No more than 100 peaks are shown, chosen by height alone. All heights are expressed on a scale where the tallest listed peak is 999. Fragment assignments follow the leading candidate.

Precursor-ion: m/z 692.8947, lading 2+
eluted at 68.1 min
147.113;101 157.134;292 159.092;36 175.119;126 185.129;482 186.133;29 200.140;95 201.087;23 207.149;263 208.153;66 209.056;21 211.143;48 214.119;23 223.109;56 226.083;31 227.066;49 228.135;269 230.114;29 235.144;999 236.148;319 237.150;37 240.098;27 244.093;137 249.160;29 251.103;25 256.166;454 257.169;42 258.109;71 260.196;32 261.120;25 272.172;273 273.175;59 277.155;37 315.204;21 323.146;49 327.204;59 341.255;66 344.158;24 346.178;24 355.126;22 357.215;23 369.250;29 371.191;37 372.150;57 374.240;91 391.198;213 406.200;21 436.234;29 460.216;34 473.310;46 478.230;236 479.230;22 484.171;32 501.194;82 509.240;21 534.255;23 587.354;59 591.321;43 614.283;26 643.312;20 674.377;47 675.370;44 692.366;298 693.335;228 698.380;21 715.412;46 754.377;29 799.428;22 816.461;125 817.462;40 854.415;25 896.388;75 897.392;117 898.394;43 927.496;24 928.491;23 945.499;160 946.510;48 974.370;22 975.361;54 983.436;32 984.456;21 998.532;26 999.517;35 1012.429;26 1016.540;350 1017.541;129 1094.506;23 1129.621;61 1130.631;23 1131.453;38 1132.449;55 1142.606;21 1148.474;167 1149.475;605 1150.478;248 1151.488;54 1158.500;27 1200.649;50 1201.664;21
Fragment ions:
| m/z | ion |
|---|---|
| 147.113 | y1 |
| 157.134 | a2 |
| 185.129 | b2 |
| 186.133 | b2 13C |
| 256.166 | b3 |
| 257.169 | b3 13C |
| 260.196 | y2 |
| 327.204 | VNL internal |
| 341.255 | a4 |
| 344.158 | TQN internal |
| 357.215 | y3-NH3 |
| 369.250 | b4 |
| 374.240 | y3 |
| 473.310 | y4 |
| 587.354 | y5 |
| 698.380 | y6-NH3 |
| 715.412 | y6 |
| 799.428 | y7-NH3 |
| 816.461 | y7 |
| 817.462 | y7 13C |
| 927.496 | y8-H2O |
| 928.491 | y8-H2O 13C |
| 945.499 | y8 |
| 946.510 | y8 13C |
| 998.532 | y9-H2O |
| 999.517 | y9-NH3 |
| 1016.540 | y9 |
| 1017.541 | y9 13C |
| 1129.621 | y10 |
| 1130.631 | y10 13C |
| 1200.649 | y11 |
Best match: LAAIAETQNVNLK
Reliability: 0.99
Also possible: none
Formula: C60H105N17O20
Calculated mass: 1383.7722 Da
Precursor neutral mass: 1383.775 Da

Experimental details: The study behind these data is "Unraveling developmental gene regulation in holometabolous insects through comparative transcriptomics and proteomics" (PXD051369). The sample originates from Bombyx mori. Enzyme: trypsin. Precursors were fragmented using HCD; instrument: Orbitrap Exploris 480.